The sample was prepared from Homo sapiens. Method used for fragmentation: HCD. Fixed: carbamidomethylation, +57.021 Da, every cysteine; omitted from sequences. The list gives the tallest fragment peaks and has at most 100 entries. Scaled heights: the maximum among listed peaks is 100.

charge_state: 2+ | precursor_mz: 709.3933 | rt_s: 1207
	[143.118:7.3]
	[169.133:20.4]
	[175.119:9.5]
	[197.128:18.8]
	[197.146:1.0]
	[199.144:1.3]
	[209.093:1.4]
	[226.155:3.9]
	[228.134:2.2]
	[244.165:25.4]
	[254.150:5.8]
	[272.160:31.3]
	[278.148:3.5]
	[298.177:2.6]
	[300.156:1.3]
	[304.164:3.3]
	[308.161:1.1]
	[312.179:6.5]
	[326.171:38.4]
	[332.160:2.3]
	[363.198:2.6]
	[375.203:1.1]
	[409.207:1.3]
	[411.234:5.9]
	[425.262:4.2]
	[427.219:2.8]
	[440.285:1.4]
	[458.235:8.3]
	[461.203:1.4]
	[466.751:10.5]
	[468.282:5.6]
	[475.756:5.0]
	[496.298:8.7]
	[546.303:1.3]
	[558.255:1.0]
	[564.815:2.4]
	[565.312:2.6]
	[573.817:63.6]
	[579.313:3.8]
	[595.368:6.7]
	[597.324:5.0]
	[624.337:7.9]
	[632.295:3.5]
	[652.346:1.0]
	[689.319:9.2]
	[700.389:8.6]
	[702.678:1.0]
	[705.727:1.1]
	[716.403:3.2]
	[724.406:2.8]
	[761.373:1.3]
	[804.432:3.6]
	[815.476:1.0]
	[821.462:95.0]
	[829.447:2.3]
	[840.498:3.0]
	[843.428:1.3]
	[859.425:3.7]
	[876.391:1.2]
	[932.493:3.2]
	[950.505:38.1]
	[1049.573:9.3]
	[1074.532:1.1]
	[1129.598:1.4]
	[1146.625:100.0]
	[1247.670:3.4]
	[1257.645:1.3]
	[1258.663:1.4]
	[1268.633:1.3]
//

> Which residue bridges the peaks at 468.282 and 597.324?
Here the gap is 129.042, a match for glutamate (E) with its residue mass of 129.043.

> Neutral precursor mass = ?
It is 1416.772 Da, since (m/z − 1.00728) × 2 gives that value.

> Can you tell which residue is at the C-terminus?
Arginine [R].

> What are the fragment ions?
175.119	y1 +R
312.179	y2 +H
425.262	y3 +I
496.298	y4 +A
595.368	y5 +V
724.406	y6 +E
821.462	y7 +P
411.234	y7^2
950.505	y8 +E
475.756	y8^2
1049.573	y9 +V
1146.625	y10 +P
573.817	y10^2
1247.670	y11 +T
624.337	y11^2
272.160	b2 +[+42.0106]-KT
468.282	b4 +PV
597.324	b5 +E
804.432	y7-NH3
932.493	y8-H2O
466.751	y8-H2O^2
1129.598	y10-NH3
564.815	y10-H2O^2
254.150	b2-H2O
579.313	b5-H2O
143.118	a1
244.165	a2
440.285	a4
700.389	precursor-H2O^2
169.133	int(PV-CO)
197.128	int(PV)
298.177	int(TPV)
300.156	int(EVA)
308.161	int(PVE-H2O)
326.171	int(PVE)
427.219	int(TPVE)
565.312	y10-H2O^2 iso1

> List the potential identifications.
  [+42.0106]-KTPVEPEVAIHR (confidence 95%)